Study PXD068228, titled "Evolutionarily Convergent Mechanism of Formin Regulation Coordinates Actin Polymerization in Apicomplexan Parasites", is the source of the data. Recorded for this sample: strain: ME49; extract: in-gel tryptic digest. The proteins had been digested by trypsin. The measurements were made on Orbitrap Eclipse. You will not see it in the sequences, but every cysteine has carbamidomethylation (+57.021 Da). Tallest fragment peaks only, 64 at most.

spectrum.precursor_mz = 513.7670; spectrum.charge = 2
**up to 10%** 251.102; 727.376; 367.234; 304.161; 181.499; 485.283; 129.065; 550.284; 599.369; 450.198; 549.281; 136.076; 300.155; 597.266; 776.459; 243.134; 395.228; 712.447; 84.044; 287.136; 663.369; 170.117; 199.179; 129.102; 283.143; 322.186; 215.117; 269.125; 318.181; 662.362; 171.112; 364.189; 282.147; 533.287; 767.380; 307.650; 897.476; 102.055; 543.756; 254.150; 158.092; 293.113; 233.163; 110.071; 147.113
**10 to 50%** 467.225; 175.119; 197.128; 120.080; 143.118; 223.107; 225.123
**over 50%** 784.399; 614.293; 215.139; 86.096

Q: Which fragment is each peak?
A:
* 175.119 = y1 +R
* 304.161 = y2 +E
* 467.225 = y3 +Y
* 614.293 = y4 +F
* 307.650 = y4^2
* 727.376 = y5 +L
* 364.189 = y5^2
* 784.399 = y6 +G
* 897.476 = y7 +I
* 243.134 = b2 +EI
* 300.155 = b3 +G
* 158.092 = y1-NH3
* 287.136 = y2-NH3
* 450.198 = y3-NH3
* 597.266 = y4-NH3
* 225.123 = b2-H2O
* 282.147 = b3-H2O
* 395.228 = b4-H2O
* 102.055 = a1
* 215.139 = a2
* 143.118 = int(IG-CO)
* 171.112 = int(IG)
* 293.113 = int(YE)
* 318.181 = int(GLF)
* 84.044 = E-H2O immonium
* 86.096 = L/I immonium
* 120.080 = F immonium
* 136.076 = Y immonium

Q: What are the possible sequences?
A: EIGLFYER
Est. probability: 99%
Also possible: none found

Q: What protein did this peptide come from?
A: Trichohyalin (TGME49_225200, S8EXC3), residues 448 to 455.